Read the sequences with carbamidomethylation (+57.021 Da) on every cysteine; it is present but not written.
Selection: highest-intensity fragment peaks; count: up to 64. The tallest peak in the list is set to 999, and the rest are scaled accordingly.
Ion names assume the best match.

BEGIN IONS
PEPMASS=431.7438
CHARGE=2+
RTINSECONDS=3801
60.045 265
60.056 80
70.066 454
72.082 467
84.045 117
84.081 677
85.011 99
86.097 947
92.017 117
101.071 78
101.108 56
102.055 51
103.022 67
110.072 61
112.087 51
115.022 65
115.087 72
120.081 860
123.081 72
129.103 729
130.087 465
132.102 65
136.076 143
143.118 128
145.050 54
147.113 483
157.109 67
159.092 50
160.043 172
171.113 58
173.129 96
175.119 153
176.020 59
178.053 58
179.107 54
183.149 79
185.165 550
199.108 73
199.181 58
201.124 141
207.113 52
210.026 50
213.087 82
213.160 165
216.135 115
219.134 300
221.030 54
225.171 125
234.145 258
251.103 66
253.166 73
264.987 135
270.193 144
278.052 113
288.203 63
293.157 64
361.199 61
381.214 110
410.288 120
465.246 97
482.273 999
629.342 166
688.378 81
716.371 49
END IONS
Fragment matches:
147.11,y1 +K
234.15,y2 +S
381.21,y3 +F
270.19,b2 +RL
482.27,b4 +PD
629.34,b5 +F
716.37,b6 +S
129.10,y1-H2O
130.09,y1-NH3
216.14,y2-H2O
253.17,b2-NH3
465.25,b4-NH3
688.38,a6
213.09,int(PD)
60.05,S immonium
70.07,P immonium
84.08,K-NH3 immonium
86.10,L/I immonium
101.11,K immonium
112.09,R-NH3 immonium
120.08,F immonium
Best hit: RLPDFSK 95%
Formula: C39H63N11O11; Theoretical neutral mass: 861.4709 Da; Explained intensity: 60%; Bonds covered: 4 of 6

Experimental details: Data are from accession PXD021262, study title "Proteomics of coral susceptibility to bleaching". Recorded for this sample: organism: Montipora capitata; material: coral tissue and skeletal matrix. The sample was digested using trypsin. Note that the data were acquired on Q Exactive with HCD fragmentation.